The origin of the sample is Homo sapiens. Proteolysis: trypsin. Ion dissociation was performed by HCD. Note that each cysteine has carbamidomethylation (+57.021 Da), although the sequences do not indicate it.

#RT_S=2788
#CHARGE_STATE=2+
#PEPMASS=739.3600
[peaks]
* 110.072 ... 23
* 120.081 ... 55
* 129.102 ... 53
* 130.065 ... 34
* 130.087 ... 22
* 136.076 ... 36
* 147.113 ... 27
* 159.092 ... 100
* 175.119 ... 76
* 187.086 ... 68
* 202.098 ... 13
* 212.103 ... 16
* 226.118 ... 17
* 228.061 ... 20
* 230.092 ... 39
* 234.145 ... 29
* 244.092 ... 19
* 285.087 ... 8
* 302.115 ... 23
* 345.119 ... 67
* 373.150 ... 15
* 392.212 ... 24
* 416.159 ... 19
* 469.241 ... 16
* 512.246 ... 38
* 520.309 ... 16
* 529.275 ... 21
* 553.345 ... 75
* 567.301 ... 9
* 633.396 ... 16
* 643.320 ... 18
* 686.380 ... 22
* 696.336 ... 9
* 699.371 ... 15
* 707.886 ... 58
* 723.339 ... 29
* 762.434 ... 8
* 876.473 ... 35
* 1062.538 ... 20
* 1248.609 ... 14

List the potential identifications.
[Carbamyl]-WDAWNELKGTSK, very strong

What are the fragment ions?
- y(1)-18, 129.102
- y(1)-17, 130.087
- y(1), 147.113
- W immonium, 159.092
- a(1), 202.098
- b(1), 230.092
- y(2), 234.145
- b(2), 345.119
- internal DAW, 373.150
- y(4), 392.212
- b(3), 416.159
- y(5), 520.309
- y(10)^2, 567.301
- y(6), 633.396
- y(7), 762.434
- y(8), 876.473
- y(11), 1248.609

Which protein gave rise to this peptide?
Acyl-CoA-binding protein (DBI, P07108), residues 56 to 67.

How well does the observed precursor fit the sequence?
Calculated m/z 739.3571 implies an error of +3.9 ppm.

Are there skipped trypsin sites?
1, after K8.

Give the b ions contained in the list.
b1, b2 and b3.